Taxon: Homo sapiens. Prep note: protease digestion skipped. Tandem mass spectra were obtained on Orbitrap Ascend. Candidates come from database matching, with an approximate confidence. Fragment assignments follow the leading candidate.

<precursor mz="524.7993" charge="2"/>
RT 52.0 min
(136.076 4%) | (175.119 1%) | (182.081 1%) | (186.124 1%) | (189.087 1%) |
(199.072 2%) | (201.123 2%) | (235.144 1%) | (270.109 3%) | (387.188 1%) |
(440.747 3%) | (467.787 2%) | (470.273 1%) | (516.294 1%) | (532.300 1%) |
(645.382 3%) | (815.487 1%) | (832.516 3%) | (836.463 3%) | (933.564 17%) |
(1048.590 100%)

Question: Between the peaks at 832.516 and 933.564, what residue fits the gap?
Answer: Gap 101.048: threonine (T), residue mass 101.048.

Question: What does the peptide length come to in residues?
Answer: Residue count: 9.

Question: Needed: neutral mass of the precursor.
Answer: Take the m/z, subtract 1.00728, multiply what remains by 2, and you get 1047.584 Da.

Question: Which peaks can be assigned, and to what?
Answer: 175.119 (y1); 832.516 (y7); 933.564 (y8); 387.188 (b4); 532.300 (y4-NH3); 645.382 (y5-NH3); 815.487 (y7-NH3); 199.072 (b2-H2O); 270.109 (b3-H2O); 189.087 (a2); 516.294 (precursor-NH3^2); 1048.590 (precursor)

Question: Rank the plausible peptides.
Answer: DTAVLFRAR (firm)